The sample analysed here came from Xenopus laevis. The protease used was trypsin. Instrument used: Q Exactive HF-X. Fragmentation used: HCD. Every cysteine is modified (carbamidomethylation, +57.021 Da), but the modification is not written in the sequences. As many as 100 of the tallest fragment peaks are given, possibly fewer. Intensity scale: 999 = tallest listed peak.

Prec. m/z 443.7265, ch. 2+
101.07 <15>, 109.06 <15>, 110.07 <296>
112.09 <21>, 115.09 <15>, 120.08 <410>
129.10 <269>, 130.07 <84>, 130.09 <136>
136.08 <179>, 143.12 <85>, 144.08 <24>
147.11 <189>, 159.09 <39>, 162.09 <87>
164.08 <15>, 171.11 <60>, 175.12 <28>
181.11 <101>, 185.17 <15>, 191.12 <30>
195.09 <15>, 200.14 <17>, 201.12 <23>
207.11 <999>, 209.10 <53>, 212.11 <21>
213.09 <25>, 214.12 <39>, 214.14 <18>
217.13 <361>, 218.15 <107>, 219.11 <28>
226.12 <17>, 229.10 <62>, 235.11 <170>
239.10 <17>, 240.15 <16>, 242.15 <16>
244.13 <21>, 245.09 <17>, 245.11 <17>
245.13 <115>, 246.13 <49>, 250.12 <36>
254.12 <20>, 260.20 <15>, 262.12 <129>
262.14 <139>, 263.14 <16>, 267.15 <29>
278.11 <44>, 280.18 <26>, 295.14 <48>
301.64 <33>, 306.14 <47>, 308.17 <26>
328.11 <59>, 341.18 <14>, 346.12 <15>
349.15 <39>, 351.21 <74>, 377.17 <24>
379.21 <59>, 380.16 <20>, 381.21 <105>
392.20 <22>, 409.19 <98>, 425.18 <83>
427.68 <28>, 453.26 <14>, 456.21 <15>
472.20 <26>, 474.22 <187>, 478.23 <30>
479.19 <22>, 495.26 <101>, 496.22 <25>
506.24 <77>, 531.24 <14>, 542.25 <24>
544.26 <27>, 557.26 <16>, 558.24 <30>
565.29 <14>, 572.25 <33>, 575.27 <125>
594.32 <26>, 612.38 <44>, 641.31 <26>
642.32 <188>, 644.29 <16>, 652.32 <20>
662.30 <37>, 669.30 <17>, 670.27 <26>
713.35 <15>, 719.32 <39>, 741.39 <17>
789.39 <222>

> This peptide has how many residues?
Its length is 7 residues.

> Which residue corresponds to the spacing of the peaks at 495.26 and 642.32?
Peak-to-peak difference 147.06; matches phenylalanine (F), residue mass 147.07.

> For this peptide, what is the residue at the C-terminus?
Lysine (K).

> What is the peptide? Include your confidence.
PFFNYAK
Assignment confidence: very strong
Next best: none found

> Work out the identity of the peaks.
120.08 = immonium F, 129.10 = y1-H2O+, 130.09 = y1-NH3+, 136.08 = immonium Y, 147.11 = y1+, 200.14 = y2-H2O+, 201.12 = y2-NH3+, 217.13 = a2+, 218.15 = y2+, 245.13 = b2+, 349.15 = internal NYA, 381.21 = y3+, 392.20 = b3+, 409.19 = internal FFN, 425.18 = internal FNY, 478.23 = y4-NH3+, 495.26 = y4+, 496.22 = internal FNYA, 506.24 = b4+, 572.25 = internal FFNY, 641.31 = a5+, 642.32 = y5+, 669.30 = b5+, 789.39 = y6+